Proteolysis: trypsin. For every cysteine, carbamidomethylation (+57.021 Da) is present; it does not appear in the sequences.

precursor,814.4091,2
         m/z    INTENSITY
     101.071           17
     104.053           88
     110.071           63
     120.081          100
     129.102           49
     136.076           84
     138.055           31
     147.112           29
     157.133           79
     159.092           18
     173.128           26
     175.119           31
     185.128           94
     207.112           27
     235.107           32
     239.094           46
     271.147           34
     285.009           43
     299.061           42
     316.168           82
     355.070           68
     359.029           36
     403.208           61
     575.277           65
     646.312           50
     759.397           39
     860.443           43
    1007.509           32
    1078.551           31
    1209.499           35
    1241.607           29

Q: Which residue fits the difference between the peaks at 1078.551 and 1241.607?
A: The gap is 163.056, which matches tyrosine (Y), residue mass 163.063.

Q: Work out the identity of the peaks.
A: 101.07 = Q immonium, 104.05 = M immonium, 120.08 = F immonium, 129.10 = y1-H2O, 136.08 = Y immonium, 147.11 = y1, 157.13 = a2, 185.13 = b2, 207.11 = int AY-CO, 235.11 = int AY, 316.17 = b3, 575.28 = y5, 646.31 = y6, 759.40 = y7, 860.44 = y8, 1007.51 = y9, 1078.55 = y10, 1241.61 = y11

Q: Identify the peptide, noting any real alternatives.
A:
  ALMAYAFTLAGNQEK, near certain, 99%

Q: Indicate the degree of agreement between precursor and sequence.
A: Compared with the calculated m/z (814.4111), the error amounts to -2.4 ppm.

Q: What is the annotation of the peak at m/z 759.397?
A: The peak at m/z 759.397 is assigned to y7, which represents the last 7 residues (LAGNQEK), charge 1+.